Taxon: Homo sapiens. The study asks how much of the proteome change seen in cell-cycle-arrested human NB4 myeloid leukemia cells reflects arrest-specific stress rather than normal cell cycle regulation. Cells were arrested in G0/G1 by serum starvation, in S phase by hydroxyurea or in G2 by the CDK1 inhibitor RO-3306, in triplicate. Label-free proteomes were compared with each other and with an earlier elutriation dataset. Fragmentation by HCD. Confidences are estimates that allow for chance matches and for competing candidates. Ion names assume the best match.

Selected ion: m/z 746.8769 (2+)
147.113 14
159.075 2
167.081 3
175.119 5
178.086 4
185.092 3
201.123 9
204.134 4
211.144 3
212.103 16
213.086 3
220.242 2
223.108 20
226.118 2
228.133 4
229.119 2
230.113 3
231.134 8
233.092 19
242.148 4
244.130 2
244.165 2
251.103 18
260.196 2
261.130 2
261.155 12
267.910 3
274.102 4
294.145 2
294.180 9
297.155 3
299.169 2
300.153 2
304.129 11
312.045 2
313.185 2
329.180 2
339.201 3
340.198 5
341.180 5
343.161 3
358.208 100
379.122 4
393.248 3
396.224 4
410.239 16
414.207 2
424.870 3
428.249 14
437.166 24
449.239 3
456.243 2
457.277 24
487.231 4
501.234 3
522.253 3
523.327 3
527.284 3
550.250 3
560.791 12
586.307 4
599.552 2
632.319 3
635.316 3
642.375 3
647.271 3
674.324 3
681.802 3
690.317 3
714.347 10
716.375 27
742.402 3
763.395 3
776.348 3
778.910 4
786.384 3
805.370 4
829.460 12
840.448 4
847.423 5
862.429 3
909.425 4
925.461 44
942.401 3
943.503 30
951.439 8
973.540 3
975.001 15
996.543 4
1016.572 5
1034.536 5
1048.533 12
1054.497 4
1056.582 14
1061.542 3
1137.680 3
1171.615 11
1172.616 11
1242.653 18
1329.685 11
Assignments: 147.113 (y1) | 159.075 (internal SA) | 201.123 (internal DI-CO) | 212.103 (internal PN) | 223.108 (a2) | 228.133 (internal IN) | 229.119 (internal DI) | 233.092 (b2-H2O) | 244.130 (y2-NH3) | 251.103 (b2) | 261.155 (y2) | 274.102 (internal SAD) | 294.145 (a3) | 300.153 (internal ADI) | 304.129 (b3-H2O) | 340.198 (y3-H2O) | 341.180 (y3-NH3) | 343.161 (internal DIN) | 358.208 (y3) | 410.239 (internal VVPN) | 437.166 (b4) | 456.243 (internal DINL) | 457.277 (y4) | 487.231 (internal NLC(cam)V) | 522.253 (a5) | 550.250 (b5) | 586.307 (y10^2) | 647.271 (b6-NH3) | 716.375 (y6) | 829.460 (y7) | 943.503 (y8) | 1056.582 (y9) | 1171.615 (y10) | 1172.616 (y10+i) | 1242.653 (y11) | 1329.685 (y12)
Peptide call: YSADINLC(cam)VVPNK
Estimated confidence: 99%
Formula: C65H105N17O21S
Protein: Alpha- and gamma-adaptin-binding protein p34 (AAGAB, Q6PD74)
Position in protein: 54-66
Residues the ladder does not order: C8-V9